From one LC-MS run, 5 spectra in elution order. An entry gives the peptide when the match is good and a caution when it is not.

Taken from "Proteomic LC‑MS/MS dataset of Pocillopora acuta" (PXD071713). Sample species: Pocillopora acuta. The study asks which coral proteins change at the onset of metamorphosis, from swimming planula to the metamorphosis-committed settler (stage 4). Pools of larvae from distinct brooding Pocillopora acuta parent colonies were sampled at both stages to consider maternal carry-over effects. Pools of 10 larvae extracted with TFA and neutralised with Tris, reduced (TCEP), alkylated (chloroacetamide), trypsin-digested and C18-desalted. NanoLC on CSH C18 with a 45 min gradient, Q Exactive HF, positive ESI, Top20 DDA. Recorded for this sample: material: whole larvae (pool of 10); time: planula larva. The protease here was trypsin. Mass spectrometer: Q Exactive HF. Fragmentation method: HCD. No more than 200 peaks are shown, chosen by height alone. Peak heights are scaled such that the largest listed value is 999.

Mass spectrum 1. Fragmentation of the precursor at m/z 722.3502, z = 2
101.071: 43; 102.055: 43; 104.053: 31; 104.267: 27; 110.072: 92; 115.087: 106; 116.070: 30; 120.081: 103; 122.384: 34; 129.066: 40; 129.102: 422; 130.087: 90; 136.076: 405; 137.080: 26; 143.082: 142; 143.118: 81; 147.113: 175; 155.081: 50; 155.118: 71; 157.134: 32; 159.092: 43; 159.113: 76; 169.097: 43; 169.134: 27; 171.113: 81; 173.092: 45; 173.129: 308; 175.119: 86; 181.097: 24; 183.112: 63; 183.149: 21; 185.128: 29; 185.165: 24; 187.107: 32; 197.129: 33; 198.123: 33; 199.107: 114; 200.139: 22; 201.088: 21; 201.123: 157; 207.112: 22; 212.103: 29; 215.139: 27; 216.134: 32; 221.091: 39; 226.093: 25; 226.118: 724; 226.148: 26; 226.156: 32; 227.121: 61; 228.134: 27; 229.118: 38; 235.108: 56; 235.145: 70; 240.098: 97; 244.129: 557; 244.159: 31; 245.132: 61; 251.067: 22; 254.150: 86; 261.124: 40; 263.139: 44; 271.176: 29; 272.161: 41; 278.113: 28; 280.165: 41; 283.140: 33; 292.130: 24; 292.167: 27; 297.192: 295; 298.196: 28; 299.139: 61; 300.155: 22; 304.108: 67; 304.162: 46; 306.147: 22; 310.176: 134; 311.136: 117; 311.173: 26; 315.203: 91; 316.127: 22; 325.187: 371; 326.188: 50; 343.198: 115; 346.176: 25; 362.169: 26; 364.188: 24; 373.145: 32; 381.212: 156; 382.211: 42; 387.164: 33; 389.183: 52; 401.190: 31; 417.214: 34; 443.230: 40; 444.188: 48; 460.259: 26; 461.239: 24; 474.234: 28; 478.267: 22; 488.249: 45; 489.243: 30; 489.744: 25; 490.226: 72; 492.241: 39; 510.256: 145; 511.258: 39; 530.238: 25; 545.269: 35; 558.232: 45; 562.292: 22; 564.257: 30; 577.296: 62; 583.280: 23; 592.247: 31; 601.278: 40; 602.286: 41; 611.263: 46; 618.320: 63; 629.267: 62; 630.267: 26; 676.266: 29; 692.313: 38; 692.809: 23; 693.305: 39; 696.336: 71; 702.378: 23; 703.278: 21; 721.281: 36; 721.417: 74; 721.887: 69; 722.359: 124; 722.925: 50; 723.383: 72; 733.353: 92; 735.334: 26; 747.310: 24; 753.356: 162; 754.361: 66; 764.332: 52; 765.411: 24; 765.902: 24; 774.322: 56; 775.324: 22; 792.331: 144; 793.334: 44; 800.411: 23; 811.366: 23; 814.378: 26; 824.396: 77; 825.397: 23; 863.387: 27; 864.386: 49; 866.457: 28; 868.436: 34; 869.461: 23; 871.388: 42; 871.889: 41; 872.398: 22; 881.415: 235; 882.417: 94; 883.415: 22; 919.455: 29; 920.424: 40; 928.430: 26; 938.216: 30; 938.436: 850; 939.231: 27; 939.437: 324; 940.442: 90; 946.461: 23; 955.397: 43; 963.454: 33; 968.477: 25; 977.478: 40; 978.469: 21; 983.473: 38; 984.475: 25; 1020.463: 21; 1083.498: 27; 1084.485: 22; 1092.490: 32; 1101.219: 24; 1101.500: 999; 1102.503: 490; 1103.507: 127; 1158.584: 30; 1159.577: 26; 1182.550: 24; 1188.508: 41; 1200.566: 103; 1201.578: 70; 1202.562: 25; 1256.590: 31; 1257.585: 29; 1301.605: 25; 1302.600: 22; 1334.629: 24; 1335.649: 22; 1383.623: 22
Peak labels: 102.055: imm(E), 120.081: imm(F), 129.102: y1-H2O, 130.087: y1-NH3, 136.076: imm(Y), 137.080: imm(Y) isotope, 147.113: y1, 159.092: imm(W), 159.113: a2, 169.097: b2-H2O, 187.107: b2, 492.241: y8^2+, 577.296: y5, 963.454: b8, 983.473: y8, 984.475: y8 isotope, 1092.490: b9, 1256.590: y10, 1257.585: y10 isotope
Match: SVSWDYKPEGFK with an M+1 precursor, unlikely; GSDDGIYLIEYAK, unlikely
Another sequence also explains some of the peaks.

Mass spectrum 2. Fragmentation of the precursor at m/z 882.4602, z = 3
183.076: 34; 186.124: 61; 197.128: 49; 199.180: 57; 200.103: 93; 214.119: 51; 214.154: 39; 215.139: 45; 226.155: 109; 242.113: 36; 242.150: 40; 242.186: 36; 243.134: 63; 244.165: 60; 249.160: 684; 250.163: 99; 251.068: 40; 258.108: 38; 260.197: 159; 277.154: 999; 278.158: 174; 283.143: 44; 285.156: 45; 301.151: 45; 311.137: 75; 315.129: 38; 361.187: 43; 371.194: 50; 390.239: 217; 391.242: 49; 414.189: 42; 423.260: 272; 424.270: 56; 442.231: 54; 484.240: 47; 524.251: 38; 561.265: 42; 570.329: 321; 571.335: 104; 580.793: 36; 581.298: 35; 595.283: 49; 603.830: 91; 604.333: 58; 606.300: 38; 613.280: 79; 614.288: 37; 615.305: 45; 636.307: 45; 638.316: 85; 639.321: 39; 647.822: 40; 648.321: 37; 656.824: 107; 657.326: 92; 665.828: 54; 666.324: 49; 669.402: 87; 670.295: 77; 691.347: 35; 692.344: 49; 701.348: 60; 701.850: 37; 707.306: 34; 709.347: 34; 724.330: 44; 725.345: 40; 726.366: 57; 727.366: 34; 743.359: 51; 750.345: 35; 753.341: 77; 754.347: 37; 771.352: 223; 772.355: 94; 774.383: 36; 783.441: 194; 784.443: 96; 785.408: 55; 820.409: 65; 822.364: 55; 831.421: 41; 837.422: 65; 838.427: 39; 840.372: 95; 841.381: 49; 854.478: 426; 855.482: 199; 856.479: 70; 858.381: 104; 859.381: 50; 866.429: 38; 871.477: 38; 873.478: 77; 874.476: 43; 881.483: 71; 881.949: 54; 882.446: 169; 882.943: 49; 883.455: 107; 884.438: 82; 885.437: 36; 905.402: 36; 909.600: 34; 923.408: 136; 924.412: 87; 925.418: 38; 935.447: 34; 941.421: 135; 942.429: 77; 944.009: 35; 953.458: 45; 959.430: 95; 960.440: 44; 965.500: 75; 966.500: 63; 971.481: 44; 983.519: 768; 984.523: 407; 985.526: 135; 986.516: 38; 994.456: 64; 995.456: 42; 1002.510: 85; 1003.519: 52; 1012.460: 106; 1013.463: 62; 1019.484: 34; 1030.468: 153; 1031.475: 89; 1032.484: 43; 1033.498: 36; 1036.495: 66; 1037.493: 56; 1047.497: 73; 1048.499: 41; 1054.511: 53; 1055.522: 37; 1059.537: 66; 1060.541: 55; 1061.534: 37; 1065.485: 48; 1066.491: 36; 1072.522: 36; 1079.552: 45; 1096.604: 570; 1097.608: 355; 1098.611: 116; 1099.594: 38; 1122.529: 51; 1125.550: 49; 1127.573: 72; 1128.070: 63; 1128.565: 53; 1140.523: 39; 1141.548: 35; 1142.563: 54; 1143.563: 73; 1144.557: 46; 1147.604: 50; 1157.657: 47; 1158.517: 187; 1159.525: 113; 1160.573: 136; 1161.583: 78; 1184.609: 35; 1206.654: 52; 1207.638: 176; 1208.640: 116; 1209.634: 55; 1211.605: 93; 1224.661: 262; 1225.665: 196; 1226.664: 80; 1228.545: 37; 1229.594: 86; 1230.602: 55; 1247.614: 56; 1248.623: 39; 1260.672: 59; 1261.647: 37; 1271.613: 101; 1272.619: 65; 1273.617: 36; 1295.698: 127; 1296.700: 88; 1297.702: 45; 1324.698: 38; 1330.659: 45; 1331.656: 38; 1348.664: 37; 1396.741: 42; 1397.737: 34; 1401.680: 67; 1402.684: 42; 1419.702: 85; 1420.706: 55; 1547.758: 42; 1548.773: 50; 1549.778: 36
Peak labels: 186.124: internal NV-CO, 200.103: internal AQ, 214.119: internal NV, 214.154: internal QL-CO, 215.139: internal LE-CO, 226.155: internal PK, 242.150: internal QL, 242.186: y2-H2O, 243.134: internal LE, 249.160: a2, 250.163: a2 isotope, 260.197: y2, 277.154: b2, 278.158: b2 isotope, 283.143: internal FY-CO, 285.156: internal ANV, 301.151: internal TAQ, 311.137: internal FY, 315.129: internal EAN, 361.187: internal NVF, 371.194: internal QLE, 390.239: b3, 391.242: b3 isotope, 423.260: y3, 442.231: internal AQLE, 484.240: internal PKEE, 524.251: internal NVFY, 570.329: y4, 571.335: y4 isotope, 580.793: b10^2+, 581.298: b10^2+ isotope, 603.830: y10-H2O^2+, 604.333: y10-H2O^2+ isotope, 613.280: internal PKEEE, 614.288: internal PKEEE isotope, 615.305: b11-H2O^2+, 665.828: b12-H2O^2+, 666.324: b12-H2O^2+ isotope, 669.402: y5, 701.348: b13-H2O^2+, 701.850: b13-H2O^2+ isotope, 774.383: b14^2+, 783.441: y6, 784.443: y6 isotope, 854.478: y7, 855.482: y7 isotope, 856.479: y7 2nd isotope, 873.478: b7, 874.476: b7 isotope, 965.500: y8-H2O, 966.500: y8-H2O isotope, 983.519: y8, 984.523: y8 isotope, 985.526: y8 2nd isotope, 1002.510: b8, 1003.519: b8 isotope, 1059.537: b9, 1060.541: b9 isotope, 1096.604: y9, 1097.608: y9 isotope, 1098.611: y9 2nd isotope, 1127.573: y20^2+, 1128.070: y20^2+ isotope, 1128.565: y20^2+ 2nd isotope, 1142.563: b10-H2O, 1143.563: b10-NH3, 1144.557: b10-NH3 isotope, 1160.573: b10, 1161.583: b10 isotope, 1206.654: y10-H2O, 1207.638: y10-NH3, 1208.640: y10-NH3 isotope, 1209.634: y10-NH3 2nd isotope, 1224.661: y10, 1225.665: y10 isotope, 1226.664: y10 2nd isotope, 1229.594: b11-H2O, 1230.602: b11-H2O isotope, 1247.614: b11, 1248.623: b11 isotope, 1295.698: y11, 1296.700: y11 isotope, 1297.702: y11 2nd isotope, 1330.659: b12-H2O, 1331.656: b12-H2O isotope, 1348.664: b12, 1396.741: y12, 1397.737: y12 isotope, 1401.680: b13-H2O, 1402.684: b13-H2O isotope, 1419.702: b13, 1420.706: b13 isotope, 1547.758: b14, 1548.773: b14 isotope, 1549.778: b14 2nd isotope
Match: YLLPKEEEGTSTAQLEANVFYLK with an M+2 precursor, confident
Modified residues: none

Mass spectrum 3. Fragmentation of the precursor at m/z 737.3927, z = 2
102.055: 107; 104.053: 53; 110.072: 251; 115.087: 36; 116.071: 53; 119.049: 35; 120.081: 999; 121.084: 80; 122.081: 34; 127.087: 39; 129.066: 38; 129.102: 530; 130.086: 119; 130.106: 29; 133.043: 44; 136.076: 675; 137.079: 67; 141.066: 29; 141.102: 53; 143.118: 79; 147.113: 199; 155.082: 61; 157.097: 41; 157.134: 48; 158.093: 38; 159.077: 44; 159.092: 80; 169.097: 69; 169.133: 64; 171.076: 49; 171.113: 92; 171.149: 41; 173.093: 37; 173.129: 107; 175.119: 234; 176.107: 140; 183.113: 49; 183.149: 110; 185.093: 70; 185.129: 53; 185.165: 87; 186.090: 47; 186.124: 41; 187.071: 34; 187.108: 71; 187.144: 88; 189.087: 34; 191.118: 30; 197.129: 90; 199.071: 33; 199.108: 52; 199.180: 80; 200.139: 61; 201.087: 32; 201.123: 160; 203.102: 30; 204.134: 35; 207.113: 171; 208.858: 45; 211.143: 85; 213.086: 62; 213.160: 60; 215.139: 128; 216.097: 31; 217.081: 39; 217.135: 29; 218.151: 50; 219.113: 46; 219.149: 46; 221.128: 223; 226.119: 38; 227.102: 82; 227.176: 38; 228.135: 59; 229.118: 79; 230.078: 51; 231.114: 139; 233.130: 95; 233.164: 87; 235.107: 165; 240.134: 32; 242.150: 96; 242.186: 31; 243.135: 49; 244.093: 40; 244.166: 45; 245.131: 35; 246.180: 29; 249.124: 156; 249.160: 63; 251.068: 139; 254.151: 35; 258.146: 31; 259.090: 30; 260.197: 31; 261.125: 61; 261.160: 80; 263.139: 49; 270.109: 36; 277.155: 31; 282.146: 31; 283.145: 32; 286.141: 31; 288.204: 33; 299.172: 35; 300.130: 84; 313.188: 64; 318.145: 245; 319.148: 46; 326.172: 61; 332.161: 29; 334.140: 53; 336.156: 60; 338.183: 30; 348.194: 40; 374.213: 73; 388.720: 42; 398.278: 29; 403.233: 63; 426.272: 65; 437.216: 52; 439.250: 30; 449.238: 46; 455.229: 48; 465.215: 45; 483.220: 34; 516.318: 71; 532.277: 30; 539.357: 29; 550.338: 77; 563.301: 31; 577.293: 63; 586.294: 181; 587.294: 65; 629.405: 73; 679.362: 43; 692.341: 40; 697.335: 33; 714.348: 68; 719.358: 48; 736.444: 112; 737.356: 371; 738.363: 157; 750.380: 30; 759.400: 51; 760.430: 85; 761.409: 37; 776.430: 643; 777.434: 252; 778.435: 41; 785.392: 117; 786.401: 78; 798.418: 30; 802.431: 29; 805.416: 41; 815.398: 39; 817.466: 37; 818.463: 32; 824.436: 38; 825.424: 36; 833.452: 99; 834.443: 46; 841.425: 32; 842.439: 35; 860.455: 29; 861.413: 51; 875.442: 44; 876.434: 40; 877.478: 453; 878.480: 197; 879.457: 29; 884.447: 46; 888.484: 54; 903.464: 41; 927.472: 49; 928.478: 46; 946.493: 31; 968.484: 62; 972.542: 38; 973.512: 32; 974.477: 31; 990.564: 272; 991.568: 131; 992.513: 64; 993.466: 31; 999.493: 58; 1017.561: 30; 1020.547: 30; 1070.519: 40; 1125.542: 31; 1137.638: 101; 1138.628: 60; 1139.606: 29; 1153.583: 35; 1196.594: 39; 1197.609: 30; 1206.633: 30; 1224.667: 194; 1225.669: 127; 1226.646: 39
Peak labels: 102.055: imm(E), 120.081: imm(F), 121.084: imm(F) isotope, 136.076: imm(Y), 137.079: imm(Y) isotope, 158.093: y1-NH3, 175.119: y1, 221.128: a2, 231.114: b2-H2O, 249.124: b2, 318.145: b3-H2O, 319.148: b3-H2O isotope, 326.172: internal PEV, 336.156: b3, 338.183: y2, 348.194: internal SFL, 388.720: y6^2+, 449.238: internal TSFL, 455.229: a4, 465.215: b4-H2O, 483.220: b4, 550.338: y4, 759.400: y6-NH3, 776.430: y6, 777.434: y6 isotope, 778.435: y6 2nd isotope, 860.455: y7-NH3, 877.478: y7, 878.480: y7 isotope, 990.564: y8, 991.568: y8 isotope, 1137.638: y9, 1224.667: y10, 1225.669: y10 isotope
Match: FTSFLTPEVIYR with an M+1 precursor, confident
Modified residues: none

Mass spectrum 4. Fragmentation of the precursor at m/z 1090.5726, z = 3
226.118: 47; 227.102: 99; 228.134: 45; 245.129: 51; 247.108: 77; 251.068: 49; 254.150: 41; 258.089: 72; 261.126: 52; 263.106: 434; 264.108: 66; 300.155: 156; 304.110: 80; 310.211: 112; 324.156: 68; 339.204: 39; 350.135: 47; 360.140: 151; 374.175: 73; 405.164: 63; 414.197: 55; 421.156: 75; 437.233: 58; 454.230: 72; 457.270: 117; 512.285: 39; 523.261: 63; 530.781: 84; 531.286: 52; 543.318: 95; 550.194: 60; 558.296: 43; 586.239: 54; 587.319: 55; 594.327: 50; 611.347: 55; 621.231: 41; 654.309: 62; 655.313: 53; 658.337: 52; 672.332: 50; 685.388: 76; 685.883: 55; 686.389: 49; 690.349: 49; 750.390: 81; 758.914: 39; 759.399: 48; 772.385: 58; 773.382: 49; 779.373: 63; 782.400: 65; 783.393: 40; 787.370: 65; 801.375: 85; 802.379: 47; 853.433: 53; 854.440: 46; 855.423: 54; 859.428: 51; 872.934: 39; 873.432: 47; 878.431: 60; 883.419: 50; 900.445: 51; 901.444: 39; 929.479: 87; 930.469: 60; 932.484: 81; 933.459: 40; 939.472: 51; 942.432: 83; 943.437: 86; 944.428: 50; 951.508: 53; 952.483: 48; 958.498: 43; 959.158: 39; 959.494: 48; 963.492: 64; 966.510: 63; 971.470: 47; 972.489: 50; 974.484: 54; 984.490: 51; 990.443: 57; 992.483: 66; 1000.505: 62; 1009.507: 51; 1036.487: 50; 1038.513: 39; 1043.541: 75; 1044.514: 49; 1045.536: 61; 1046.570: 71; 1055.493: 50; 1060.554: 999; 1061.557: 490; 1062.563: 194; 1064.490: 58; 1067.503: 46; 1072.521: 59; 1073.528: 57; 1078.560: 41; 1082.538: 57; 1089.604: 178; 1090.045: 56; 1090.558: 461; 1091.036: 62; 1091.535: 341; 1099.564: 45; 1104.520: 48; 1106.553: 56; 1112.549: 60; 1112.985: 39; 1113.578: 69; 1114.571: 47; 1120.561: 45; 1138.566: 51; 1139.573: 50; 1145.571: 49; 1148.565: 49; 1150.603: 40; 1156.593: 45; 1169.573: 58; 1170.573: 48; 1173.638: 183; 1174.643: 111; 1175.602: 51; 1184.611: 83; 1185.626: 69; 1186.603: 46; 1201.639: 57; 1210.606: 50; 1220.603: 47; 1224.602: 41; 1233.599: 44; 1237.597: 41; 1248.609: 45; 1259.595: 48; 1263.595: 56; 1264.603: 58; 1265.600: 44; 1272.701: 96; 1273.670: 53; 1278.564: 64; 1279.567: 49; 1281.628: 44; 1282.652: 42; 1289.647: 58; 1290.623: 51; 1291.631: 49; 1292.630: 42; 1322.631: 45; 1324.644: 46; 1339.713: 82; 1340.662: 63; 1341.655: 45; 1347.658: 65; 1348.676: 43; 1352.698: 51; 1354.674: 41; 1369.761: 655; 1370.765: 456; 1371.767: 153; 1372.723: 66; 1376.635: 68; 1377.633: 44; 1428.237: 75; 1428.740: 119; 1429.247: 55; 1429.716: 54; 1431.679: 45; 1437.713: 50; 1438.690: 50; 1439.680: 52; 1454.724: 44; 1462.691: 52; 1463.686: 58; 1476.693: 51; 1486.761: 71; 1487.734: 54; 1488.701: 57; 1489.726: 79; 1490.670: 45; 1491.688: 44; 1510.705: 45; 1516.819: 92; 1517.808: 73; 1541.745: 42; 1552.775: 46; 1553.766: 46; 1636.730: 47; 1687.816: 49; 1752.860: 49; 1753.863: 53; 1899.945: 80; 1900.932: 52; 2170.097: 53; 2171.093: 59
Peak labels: 300.155: b3, 310.211: internal PVL, 339.204: internal PQL, 414.197: b4, 454.230: internal PQLD, 523.261: y4, 530.781: y9^2+, 531.286: y9^2+ isotope, 587.319: y10^2+, 654.309: internal PQLDAE, 655.313: internal PQLDAE isotope, 685.388: y12^2+, 685.883: y12^2+ isotope, 686.389: internal PEFLAK, 750.390: y6, 758.914: y13^2+, 787.370: b7, 883.419: b8-NH3, 900.445: b8, 901.444: b8 isotope, 963.492: y8, 971.470: b9, 1043.541: y9-NH3, 1060.554: y9, 1061.557: y9 isotope, 1062.563: y9 2nd isotope, 1082.538: b10-NH3, 1099.564: b10, 1156.593: y10-NH3, 1173.638: y10, 1174.643: y10 isotope, 1201.639: b22-H2O^2+, 1210.606: b22^2+, 1272.701: y11, 1369.761: y12, 1370.765: y12 isotope, 1371.767: y12 2nd isotope, 1428.237: y25^2+, 1428.740: y25^2+ isotope, 1429.247: y25^2+ 2nd isotope, 1516.819: y13, 1552.775: b14, 1553.766: b14 isotope, 1752.860: b16, 1753.863: b16 isotope, 1899.945: b17, 2170.097: y19, 2171.093: y19 isotope
Match: EAVNPEFLAKPQLDAEFPVLPNVNLSFNR with an M+1 precursor, probable
Modified residues: none

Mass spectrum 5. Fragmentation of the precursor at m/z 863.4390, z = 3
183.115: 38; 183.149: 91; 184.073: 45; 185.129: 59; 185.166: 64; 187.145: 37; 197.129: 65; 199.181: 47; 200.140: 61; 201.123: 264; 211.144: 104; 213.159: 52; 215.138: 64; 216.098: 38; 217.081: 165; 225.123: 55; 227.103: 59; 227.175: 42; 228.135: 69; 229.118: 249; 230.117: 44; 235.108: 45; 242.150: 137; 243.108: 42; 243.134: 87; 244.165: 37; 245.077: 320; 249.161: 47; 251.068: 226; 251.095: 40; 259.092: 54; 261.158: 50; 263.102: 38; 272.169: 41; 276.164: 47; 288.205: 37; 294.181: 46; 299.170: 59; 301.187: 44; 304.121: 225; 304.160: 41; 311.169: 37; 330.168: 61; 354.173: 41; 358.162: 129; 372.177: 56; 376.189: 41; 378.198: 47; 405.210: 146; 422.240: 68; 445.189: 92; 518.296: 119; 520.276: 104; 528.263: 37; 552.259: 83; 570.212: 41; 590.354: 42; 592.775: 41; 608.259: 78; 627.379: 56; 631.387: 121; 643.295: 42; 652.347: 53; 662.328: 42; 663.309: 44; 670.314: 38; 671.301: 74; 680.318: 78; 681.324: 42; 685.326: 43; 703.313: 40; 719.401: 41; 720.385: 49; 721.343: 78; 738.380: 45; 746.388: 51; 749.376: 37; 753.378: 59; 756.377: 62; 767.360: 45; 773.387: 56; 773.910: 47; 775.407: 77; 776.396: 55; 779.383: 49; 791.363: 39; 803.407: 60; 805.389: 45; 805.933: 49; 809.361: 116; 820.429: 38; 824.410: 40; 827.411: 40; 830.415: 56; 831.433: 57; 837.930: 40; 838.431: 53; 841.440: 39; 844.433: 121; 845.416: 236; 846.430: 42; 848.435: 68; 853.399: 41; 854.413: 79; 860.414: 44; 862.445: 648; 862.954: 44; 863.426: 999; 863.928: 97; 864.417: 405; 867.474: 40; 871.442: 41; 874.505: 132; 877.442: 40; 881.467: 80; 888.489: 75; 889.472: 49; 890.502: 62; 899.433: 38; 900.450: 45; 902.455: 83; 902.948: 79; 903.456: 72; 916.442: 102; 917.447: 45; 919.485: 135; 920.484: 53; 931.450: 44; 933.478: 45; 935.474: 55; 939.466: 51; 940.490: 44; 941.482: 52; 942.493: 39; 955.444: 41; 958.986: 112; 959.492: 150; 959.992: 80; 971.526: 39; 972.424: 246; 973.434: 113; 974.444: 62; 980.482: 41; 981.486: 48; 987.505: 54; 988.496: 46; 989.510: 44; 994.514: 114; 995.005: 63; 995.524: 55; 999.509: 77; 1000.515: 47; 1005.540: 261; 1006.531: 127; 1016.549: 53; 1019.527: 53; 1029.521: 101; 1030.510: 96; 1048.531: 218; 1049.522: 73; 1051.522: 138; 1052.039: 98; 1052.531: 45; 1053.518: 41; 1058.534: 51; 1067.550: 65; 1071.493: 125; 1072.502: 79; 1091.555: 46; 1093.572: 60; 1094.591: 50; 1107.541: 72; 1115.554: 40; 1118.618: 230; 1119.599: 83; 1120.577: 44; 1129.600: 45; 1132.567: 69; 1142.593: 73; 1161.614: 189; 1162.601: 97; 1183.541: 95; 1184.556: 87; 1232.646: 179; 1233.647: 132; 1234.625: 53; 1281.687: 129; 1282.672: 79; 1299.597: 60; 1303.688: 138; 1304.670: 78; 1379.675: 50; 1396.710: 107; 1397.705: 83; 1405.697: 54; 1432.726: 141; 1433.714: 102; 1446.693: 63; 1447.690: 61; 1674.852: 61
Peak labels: 217.081: a2, 245.077: b2, 276.164: y2, 299.170: internal NAL, 330.168: a3, 358.162: b3, 372.177: internal LEE, 590.354: y5, 652.347: y12^2+, 671.301: b6, 719.401: y6, 767.360: b7-NH3, 837.930: y15^2+, 838.431: y15^2+ isotope, 902.455: y16^2+, 919.485: y8, 920.484: y8 isotope, 958.986: y17^2+, 959.492: y17^2+ isotope, 959.992: y17^2+ 2nd isotope, 994.514: y18^2+, 1030.510: y9-H2O, 1048.531: y9, 1051.522: y19^2+, 1115.554: y20^2+, 1161.614: y10, 1232.646: y11, 1233.647: y11 isotope, 1303.688: y12, 1432.726: y13, 1674.852: y15
Match: DELQNALEEIEAALEAEESKVTR with an M+1 precursor, probable
Modified residues: none